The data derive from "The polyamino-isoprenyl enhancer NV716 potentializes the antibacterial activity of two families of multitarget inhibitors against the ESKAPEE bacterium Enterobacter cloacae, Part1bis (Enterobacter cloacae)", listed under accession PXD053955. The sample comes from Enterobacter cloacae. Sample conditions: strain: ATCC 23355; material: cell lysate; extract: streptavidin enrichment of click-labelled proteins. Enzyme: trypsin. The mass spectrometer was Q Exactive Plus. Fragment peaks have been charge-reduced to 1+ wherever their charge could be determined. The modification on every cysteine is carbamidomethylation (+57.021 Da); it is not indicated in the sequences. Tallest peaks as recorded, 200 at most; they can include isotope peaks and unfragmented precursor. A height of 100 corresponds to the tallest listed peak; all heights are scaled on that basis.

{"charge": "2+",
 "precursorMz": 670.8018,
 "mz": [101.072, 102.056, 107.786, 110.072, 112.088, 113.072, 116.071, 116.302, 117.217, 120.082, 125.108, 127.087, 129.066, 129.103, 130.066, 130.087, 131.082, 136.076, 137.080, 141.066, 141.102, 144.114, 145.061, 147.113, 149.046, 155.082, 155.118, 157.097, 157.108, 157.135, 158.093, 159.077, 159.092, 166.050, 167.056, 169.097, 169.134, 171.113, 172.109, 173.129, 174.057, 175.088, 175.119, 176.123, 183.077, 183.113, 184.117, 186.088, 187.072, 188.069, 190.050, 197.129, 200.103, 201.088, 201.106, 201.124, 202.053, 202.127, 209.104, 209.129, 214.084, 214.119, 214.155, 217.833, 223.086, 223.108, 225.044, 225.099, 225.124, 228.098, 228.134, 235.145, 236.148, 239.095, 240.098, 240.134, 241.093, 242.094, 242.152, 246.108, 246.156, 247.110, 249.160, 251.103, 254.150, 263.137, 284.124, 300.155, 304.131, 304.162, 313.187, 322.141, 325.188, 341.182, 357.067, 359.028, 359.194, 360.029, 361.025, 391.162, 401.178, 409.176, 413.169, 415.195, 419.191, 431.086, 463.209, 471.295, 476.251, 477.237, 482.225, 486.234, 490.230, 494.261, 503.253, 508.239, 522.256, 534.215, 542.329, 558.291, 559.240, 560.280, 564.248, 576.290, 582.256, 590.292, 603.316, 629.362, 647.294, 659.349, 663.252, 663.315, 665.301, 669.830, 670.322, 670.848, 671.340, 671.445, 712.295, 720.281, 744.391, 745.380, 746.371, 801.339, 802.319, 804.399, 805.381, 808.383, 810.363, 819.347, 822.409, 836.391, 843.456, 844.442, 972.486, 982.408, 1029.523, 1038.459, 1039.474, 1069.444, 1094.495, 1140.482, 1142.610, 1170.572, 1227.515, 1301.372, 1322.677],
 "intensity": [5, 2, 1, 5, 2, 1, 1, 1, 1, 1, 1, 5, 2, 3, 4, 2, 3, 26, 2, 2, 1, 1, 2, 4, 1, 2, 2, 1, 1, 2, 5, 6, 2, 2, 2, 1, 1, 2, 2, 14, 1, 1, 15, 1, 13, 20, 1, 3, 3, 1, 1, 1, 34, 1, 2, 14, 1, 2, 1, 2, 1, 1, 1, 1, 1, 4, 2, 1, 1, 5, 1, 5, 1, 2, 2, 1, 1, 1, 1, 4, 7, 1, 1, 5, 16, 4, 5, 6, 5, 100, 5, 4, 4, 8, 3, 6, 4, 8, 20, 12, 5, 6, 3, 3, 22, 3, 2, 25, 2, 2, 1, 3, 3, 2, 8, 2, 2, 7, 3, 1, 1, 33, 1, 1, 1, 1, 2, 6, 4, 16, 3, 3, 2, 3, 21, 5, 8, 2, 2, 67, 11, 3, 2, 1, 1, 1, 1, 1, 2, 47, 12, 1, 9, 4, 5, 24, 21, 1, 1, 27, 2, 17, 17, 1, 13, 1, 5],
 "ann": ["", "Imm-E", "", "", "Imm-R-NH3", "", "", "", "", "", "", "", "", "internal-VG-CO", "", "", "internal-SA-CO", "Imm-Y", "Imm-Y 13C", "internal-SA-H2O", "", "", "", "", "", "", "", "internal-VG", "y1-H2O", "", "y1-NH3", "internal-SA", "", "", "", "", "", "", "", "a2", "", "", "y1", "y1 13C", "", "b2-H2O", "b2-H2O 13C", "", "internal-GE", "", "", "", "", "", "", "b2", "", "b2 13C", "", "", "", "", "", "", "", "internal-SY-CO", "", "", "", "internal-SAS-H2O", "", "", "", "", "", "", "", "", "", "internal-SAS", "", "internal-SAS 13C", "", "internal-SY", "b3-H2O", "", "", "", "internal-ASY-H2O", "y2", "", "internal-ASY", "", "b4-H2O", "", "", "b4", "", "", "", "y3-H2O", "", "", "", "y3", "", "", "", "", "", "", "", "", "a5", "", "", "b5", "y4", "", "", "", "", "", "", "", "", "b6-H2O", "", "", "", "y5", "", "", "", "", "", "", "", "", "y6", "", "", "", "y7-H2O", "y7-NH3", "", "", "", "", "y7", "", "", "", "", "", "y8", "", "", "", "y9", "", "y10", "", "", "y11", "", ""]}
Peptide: LSASYVGEDN[Deamidated]ER, 0.99
Mods: deamidation on N10 | Elemental formula: C55H85N15O24 | Error: -0.1 ppm | Explained intensity: 51% | Backbone bonds with an ion: 11 of 11 | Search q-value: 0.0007